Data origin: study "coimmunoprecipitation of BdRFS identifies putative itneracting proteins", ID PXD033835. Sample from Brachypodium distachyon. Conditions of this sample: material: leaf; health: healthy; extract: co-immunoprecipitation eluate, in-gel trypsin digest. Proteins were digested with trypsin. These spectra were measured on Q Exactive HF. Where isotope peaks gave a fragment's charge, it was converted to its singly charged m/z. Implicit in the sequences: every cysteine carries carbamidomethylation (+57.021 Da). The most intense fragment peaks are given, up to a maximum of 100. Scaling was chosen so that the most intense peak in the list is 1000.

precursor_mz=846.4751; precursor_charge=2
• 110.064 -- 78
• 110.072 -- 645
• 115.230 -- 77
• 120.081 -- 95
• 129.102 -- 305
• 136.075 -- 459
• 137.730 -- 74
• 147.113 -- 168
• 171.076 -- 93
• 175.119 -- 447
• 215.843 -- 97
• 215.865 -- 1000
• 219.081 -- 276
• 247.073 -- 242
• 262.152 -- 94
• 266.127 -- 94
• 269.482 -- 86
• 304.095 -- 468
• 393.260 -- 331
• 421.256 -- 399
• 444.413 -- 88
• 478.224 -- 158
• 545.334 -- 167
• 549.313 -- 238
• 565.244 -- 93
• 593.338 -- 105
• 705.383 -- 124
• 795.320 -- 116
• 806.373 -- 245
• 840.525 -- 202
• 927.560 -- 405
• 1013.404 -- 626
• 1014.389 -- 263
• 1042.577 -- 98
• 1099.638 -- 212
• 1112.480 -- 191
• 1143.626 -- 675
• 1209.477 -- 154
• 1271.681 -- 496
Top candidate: LGLHQTDSPVVGIISR, high
Modified residues: none; Chemical formula: C74H126N22O23; Monoisotopic mass: 1690.9366 Da; Error: -0.6 ppm; Intensity explained: 41%; Bond coverage: 8 of 15; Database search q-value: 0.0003; Protein match: starch synthase (LOC100825259, I1J204); Neutral mass: 1690.936 Da; Stretches of unproven order: L1-H4, P9-V11, G12-I14
Matched peaks: 1143.626: y11 | 110.072: imm. H | 1271.681: y12 | 175.119: y1 | 927.560: y9 | 421.256: b4 | 393.260: a4 | 549.313: b5 | 840.525: y8 | 545.334: y5 | 1042.577: y10 | 262.152: y2